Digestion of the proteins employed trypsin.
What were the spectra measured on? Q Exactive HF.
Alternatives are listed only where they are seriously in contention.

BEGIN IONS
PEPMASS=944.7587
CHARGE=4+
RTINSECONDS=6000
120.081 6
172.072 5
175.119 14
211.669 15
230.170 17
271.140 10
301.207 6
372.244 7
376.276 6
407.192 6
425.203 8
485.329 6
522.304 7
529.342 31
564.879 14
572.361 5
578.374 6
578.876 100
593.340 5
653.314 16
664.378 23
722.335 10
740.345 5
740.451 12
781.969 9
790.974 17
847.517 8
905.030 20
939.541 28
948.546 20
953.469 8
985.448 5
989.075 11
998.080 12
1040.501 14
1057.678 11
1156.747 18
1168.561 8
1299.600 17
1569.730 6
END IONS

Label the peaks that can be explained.
175.119 is y1 +R | 522.304 is y4 +YLA | 593.340 is y5 +A | 664.378 is y6 +A | 953.469 is y9 +SSD | 1040.501 is y10 +S | 1168.561 is y11 +Q | 1299.600 is y12 +M | 1569.730 is y15 +GNV | 301.207 is b1 +[TMT6plex]-A | 372.244 is b2 +A | 485.329 is b3 +L | 572.361 is b4 +S | 1057.678 is b7 +AGK[TMT6plex] | 529.342 is b7++ | 1156.747 is b8 +V | 578.876 is b8++ | 740.451 is b11++ +PPE | 790.974 is b12++ +T | 847.517 is b13++ +I | 905.030 is b14++ +D | 948.546 is b15++ +S | 998.080 is b16++ +V | 781.969 is b12-H2O++ | 939.541 is b15-H2O++ | 989.075 is b16-H2O++ | 172.072 is int(GN) | 271.140 is int(VGN) | 425.203 is int(PPET) | 653.314 is int(PPETID) | 230.170 is whole tag

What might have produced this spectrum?
[TMT6plex]-AALSAGK[TMT6plex]VPPETIDSVIVGNVMQSSSDAAYLAR
Confidence: near certain, 99%
Other possibilities: none close